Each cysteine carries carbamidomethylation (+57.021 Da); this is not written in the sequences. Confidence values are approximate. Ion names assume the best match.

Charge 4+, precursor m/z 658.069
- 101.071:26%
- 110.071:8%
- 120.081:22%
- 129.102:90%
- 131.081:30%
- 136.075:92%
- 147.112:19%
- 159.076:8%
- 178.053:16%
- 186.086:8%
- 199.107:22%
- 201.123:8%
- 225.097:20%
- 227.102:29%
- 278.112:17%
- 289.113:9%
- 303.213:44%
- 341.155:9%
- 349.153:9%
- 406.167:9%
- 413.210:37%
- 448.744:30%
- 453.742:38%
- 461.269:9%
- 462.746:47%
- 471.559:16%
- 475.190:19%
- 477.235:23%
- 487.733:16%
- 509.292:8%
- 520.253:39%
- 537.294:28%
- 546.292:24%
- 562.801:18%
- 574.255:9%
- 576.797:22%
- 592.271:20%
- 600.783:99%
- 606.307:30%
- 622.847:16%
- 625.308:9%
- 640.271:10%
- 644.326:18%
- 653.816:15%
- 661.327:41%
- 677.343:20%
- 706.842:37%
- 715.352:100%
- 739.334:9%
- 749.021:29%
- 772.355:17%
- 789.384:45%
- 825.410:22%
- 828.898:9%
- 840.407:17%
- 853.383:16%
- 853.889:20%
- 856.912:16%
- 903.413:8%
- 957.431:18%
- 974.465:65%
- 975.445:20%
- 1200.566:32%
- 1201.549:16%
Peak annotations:
- 715.352: b12++
- 600.783: y10++
- 136.075: imm. Y
- 129.102: y1-H2O+
- 974.465: y8+
- 462.746: b8++
- 789.384: y6+
- 303.213: y2+
- 661.327: y5+
- 520.253: b9++
- 453.742: b8-H2O++
- 706.842: b12-NH3++
- 413.210: b7++
- 1200.566: y10+
- 227.102: internal-PE
- 537.294: b5+
- 101.071: imm. Q
- 546.292: y4+
- 477.235: b12+++
- 825.410: b7+
- 576.797: b10++
- 199.107: internal-PE-CO
- 853.889: y14++ iso1
- 225.097: b2+
- 592.271: y10-NH3++
- 147.112: y1+
- 957.431: y8-NH3+
- 278.112: internal-YN
- 772.355: y6-NH3+
- 853.383: y14++
- 487.733: y8++
- 856.912: b15++
- 653.816: prec-NH3++++
- 739.334: y12++
- 110.071: imm. H
- 509.292: a5+
- 186.086: internal-GQ
Top hit: SHRGVCKVDLYNPEGQQDQDRK
Estimated confidence: 0.99
Chemical formula: C108H173N37O38S | Calculated monoisotopic mass: 2628.2463 Da | Bond coverage: 14 of 21 | From protein: A-kinase anchor protein 4 (AKAP4, Q5JQC9) | Location: 19-40 | Protein's organism: Homo sapiens | Observed mass: 2628.247 Da

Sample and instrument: Sample: Homo sapiens. Proteins were subjected to digestion with trypsin. Dissociation method: HCD.